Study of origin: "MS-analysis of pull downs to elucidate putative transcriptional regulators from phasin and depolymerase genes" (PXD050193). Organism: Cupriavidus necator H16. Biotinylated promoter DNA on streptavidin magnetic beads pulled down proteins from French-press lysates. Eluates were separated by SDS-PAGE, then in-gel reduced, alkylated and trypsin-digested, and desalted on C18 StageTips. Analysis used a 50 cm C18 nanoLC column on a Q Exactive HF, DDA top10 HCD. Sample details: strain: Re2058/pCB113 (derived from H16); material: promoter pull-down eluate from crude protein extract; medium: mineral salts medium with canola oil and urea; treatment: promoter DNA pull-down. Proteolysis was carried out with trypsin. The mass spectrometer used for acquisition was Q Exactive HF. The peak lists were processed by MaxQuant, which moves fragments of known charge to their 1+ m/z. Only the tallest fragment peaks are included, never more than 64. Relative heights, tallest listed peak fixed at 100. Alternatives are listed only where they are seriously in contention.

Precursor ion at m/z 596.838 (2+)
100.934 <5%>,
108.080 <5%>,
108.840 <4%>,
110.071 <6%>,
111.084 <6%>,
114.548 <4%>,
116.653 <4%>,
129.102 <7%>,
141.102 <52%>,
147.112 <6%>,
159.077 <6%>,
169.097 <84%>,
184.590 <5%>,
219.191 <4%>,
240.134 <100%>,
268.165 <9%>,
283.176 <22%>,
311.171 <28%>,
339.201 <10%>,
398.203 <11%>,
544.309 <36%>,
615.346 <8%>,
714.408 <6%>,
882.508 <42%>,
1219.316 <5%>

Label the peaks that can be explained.
129.10 = y1-H2O, 141.10 = a2, 147.11 = y1, 159.08 = internal AS, 169.10 = b2, 240.13 = b3, 268.17 = internal PAV, 283.18 = a4, 311.17 = b4, 339.20 = internal APAV, 398.20 = internal PASAA, 544.31 = y6, 615.35 = y7, 714.41 = y8, 882.51 = y10

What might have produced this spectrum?
PAAAPAVAPASAAK
Posterior probability: 99%

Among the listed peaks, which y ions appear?
y1, y6, y7, y8 and y10.